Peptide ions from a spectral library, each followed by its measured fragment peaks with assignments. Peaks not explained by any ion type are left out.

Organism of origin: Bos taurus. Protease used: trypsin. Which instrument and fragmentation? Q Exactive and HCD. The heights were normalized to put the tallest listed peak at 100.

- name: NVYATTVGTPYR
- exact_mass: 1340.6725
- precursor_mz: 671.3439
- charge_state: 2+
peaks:
173.1291 <4> <int. TV-CO>, 175.1195 <7> <y1>, 186.1238 <100> <a2>, 201.1237 <6> <int. TV>, 207.1128 <6> <int. YA-CO>, 214.1185 <50> <b2>, 235.1085 <7> <int. YA>, 377.1852 <26> <b3>, 418.2094 <6> <y3-NH3>, 435.2360 <16> <y3>,
536.2837 <9> <y4>, 575.2952 <4> <y5-H2O>, 593.3047 <49> <y5>, 692.3763 <23> <y6>, 793.4207 <28> <y7>, 894.4665 <48> <y8>, 947.4883 <4> <y9-H2O>, 948.4780 <4> <y9-NH3>, 965.5068 <45> <y9>, 1110.5625 <7> <y10-H2O>,
1128.5687 <85> <y10>
Estimated probability: 99%

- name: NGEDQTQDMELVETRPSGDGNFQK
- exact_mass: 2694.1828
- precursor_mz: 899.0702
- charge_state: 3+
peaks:
144.0763 <9> <a2>, 147.1127 <14> <y1>, 155.0448 <8> <b2-NH3>, 172.0717 <31> <b2>, 187.0709 <7> <int. GE>, 213.1588 <7> <int. LV>, 244.0922 <17> <int. DQ>, 258.1439 <7> <y2-NH3>, 275.1706 <8> <y2>, 284.0873 <22> <b3-NH3>,
301.1140 <53> <b3>, 345.1398 <8> <int. DQT>, 398.1317 <11> <b4-H2O>, 399.1140 <15> <b4-NH3>, 416.1411 <22> <b4>, 527.1769 <11> <b5-NH3>, 544.1981 <10> <b5>, 593.3029 <47> <y5>, 603.7974 <25> <y11^2>, 627.2344 <8> <b6-H2O>,
628.2247 <11> <b6-NH3>, 645.2469 <8> <b6>, 668.3180 <48> <y12^2>, 717.8518 <33> <y13^2>, 774.3975 <33> <y14^2>, 838.9200 <31> <y15^2>, 893.0704 <20> <prec-H2O^3>, 904.4340 <42> <y16^2>, 949.4344 <19> <y9>, 953.4352 <7> <y17-NH3^2>,
961.9503 <81> <y17^2>, 1017.4702 <27> <y18-NH3^2>, 1017.9687 <42> <y18-NH3^2 isotope>, 1025.9789 <61> <y18^2>, 1067.9917 <12> <y19-NH3^2>, 1076.5039 <100> <y19^2>, 1131.5205 <7> <y20-H2O^2>, 1132.0272 <28> <y20-NH3^2>, 1140.5336 <18> <y20^2>, 1189.0343 <8> <y21-H2O^2>,
1189.5397 <18> <y21-H2O^2 isotope>, 1198.0518 <59> <y21^2>, 1206.5757 <11> <y11>, 1262.5525 <7> <y22^2>, 1335.6343 <11> <y12>, 1434.6918 <7> <y13>
Estimated probability: 99%

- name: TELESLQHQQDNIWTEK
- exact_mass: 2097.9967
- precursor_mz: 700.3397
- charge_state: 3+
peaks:
147.1128 <44> <y1>, 159.0916 <9> <imm(W)>, 173.1285 <38> <int. SL-CO>, 201.1237 <23> <int. SL>, 203.1025 <91> <a2>, 213.0860 <8> <b2-H2O>, 231.0972 <100> <b2>, 243.1341 <13> <int. EL>, 258.1443 <12> <y2-H2O>, 344.1875 <12> <b3>,
377.2014 <17> <y3>, 563.2827 <19> <y4>, 649.8067 <12> <y10^2>, 705.3289 <14> <y11-NH3^2>, 790.4030 <14> <y6>, 813.9025 <48> <y13^2>, 869.4155 <21> <y14-H2O^2>, 878.4147 <29> <y14^2>, 926.4446 <10> <y15-NH3^2>, 934.9617 <64> <y15^2>,
999.4958 <11> <y16^2>, 1161.5499 <8> <y9>, 1298.6030 <11> <y10>, 1299.6025 <12> <y10 isotope>
Estimated probability: 99%